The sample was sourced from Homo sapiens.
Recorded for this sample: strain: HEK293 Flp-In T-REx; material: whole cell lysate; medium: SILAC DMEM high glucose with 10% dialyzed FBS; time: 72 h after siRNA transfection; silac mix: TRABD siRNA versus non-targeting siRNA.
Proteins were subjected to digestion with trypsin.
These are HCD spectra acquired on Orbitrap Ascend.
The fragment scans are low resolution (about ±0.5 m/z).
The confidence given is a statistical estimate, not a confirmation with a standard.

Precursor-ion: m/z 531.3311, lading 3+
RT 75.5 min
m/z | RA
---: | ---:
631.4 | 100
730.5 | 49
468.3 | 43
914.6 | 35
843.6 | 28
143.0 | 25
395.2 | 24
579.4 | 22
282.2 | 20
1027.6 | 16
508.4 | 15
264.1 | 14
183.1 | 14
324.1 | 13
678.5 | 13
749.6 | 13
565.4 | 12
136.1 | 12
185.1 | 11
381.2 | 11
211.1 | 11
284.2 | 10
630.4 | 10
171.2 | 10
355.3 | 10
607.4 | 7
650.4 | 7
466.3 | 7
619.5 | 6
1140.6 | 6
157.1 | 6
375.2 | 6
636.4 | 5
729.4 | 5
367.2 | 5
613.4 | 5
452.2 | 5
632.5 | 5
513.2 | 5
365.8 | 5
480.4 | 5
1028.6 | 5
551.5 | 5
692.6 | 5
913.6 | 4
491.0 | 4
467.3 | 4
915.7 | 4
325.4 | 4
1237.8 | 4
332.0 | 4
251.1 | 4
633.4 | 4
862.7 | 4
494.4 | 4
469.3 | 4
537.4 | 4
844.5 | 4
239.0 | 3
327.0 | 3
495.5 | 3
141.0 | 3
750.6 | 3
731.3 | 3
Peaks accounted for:
y1 +R[+10.0083] 185.1
y2 +P 282.2
y3 +V 381.2
y4 +S 468.3
y5 +Y 631.4
y6 +V 730.5
y6^2 365.8
y7 +L 843.6
y8 +A 914.6
y9 +I 1027.6
y10 +L 1140.6
y11 +P 1237.8
y11^2 619.5
b2 +AV 171.2
b3 +L 284.2
b4 +A 355.3
b5 +P 452.2
b6 +L 565.4
b7 +I 678.5
b8 +A 749.6
b8^2 375.2
b9 +L 862.7
y2-H2O 264.1
y5-H2O 613.4
a6 537.4
Imm-Y 136.1
y4 M+1 469.3
y5 M+1 632.5
y6 M+1 731.3
b8 M+1 750.6
y7 M+1 844.5
y8 M+1 915.7
y9 M+1 1028.6
Match: AVLAPLIALVYSVPR[+10.0083] (almost certain, 99%)
Mods: a heavy SILAC label on R15
Calculated monoisotopic mass: 1590.9737 Da
Error: -1.4 ppm
Explained intensity: 66%
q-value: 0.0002
From protein: Thioredoxin-related transmembrane protein 2 (TMX2, Q9Y320)
Residues: 2-16
Organism: Homo sapiens
Residues whose order the peaks leave open: A1-V2